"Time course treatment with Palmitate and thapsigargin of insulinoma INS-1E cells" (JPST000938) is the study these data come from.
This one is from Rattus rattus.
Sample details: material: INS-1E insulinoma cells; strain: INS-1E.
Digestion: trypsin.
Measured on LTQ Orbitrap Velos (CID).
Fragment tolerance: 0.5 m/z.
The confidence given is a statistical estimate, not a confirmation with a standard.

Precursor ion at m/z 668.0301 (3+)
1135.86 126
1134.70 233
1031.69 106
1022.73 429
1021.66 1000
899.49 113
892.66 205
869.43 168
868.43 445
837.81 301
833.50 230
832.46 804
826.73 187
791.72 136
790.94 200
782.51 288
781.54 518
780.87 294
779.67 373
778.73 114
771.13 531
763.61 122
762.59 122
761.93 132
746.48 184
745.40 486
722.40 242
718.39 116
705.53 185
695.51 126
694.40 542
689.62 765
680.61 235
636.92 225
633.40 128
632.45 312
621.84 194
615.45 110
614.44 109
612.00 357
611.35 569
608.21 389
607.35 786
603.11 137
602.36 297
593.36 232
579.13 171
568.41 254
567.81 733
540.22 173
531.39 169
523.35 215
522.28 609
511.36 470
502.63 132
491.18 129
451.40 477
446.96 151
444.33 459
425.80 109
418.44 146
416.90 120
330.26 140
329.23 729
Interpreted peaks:
329.23  y3+
444.33  y4+
607.35  y5+
694.40  y6+
781.54  y7+
868.43  y8+
491.18  y9++
418.44  b1+
531.39  b2+
632.45  b3+
892.66  b5+
1021.66  b6+
1134.70  b7+
567.81  b7++
611.35  b8++
837.81  b12++
614.44  b3-H2O+
689.62  b10-H2O++
771.13  b11-H2O++
779.67  b4+ or b11++
608.21  y5+ isotope
633.40  b3+ isotope
695.51  y6+ isotope
782.51  y7+ isotope
869.43  y8+ isotope
1022.73  b6+ isotope
1135.86  b7+ isotope
Ranked matches: {"[iTRAQ8plex]-LLTFLEISSSYDPGR": 0.99}
Mass error: -2.0 ppm; Explained intensity: 56%; Cleavages seen: 11 of 14; Protein: VPS39 subunit of HOPS complex (Vps39, A0A0G2KA50); Measured neutral mass: 2001.068 Da